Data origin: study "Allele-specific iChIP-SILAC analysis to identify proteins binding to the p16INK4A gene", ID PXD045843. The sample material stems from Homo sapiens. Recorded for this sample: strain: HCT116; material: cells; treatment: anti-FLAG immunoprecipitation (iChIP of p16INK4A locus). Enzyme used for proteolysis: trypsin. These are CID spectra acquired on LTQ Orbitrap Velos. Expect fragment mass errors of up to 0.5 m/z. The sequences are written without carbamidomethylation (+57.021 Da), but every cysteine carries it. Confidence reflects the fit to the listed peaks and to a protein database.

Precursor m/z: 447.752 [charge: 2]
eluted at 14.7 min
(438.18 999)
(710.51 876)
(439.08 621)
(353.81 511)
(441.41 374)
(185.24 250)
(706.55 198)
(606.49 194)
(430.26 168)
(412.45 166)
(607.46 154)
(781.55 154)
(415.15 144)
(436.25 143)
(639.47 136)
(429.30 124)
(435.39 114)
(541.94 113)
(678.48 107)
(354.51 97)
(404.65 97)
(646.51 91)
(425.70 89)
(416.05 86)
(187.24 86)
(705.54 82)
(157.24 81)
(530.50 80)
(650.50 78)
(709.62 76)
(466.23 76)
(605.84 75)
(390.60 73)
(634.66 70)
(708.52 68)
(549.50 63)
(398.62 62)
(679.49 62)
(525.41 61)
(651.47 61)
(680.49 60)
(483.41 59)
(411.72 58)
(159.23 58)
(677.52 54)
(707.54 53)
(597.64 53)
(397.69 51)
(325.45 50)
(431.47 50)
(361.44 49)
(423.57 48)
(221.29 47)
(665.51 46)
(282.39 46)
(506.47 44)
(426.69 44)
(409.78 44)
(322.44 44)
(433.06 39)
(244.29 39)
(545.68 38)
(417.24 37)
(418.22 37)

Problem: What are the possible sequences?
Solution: LAANISGDK(+6.02) (confidence 99%)

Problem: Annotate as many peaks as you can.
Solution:
412.45	y4+
525.41	y5+
639.47	y6+
710.51	y7+
781.55	y8+
185.24	b2+
483.41	b5+
157.24	a2+